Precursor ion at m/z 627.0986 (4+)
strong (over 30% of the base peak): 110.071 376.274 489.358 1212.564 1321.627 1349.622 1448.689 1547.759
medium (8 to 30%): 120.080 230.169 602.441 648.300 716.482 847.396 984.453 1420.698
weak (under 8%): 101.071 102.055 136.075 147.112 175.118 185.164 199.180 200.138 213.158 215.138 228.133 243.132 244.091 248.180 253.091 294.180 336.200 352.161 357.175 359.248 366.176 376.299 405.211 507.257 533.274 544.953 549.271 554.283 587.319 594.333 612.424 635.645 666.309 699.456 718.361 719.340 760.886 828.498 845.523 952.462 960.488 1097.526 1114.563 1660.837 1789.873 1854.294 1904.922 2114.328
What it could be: {"(tmt)-STDDAQHLDHVVIENLIK(tmt)": "99%"}
Modified residues: a TMT 6/10/11-plex tag on the N-terminus and a TMT 6/10/11-plex tag on K18
Calculated monoisotopic mass: 2504.3640 Da
Precursor mass error: +0.5 ppm
Matched intensity: 88%
Bonds covered: 15 of 17
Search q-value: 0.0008
Precursor neutral mass: 2504.365 Da
Labelled peaks:
m/z 376.274: y1
m/z 489.358: y2
m/z 602.441: y3
m/z 716.482: y4
m/z 845.523: y5
m/z 533.274: b3
m/z 648.300: b4
m/z 719.340: b5
m/z 847.396: b6
m/z 984.453: b7
m/z 1097.526: b8
m/z 549.271: b8(2+)
m/z 1212.564: b9
m/z 1349.622: b10
m/z 1448.689: b11
m/z 1547.759: b12
m/z 1660.837: b13
m/z 554.283: b13(3+)
m/z 1789.873: b14
m/z 952.462: b15(2+)
m/z 359.248: y1-NH3
m/z 699.456: y4-NH3
m/z 828.498: y5-NH3
m/z 666.309: b10-H2O(2+)
m/z 1321.627: a10
m/z 1420.698: a11
m/z 185.164: internal-VI-CO
m/z 200.138: internal-NL-CO
m/z 213.158: internal-VI
m/z 215.138: internal-IE-CO
m/z 228.133: internal-NL
m/z 243.132: internal-IE
m/z 244.091: internal-EN
m/z 253.091: internal-DH
m/z 336.200: internal-HVV
m/z 352.161: internal-DHV
m/z 357.175: internal-IEN
m/z 366.176: internal-HLD
m/z 101.071: imm(Q)
m/z 102.055: imm(E)
m/z 110.071: imm(H)
m/z 230.169: whole tag

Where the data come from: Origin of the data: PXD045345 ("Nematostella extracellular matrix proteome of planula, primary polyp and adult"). Taxon: Nematostella vectensis. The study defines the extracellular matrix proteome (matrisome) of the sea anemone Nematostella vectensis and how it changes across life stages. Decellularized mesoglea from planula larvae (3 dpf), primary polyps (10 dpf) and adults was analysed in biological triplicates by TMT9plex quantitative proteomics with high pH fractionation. Conditions of this sample: material: decellularized mesoglea (extracellular matrix). The peptides come from proteins digested with trypsin. The measurements were made on Q Exactive.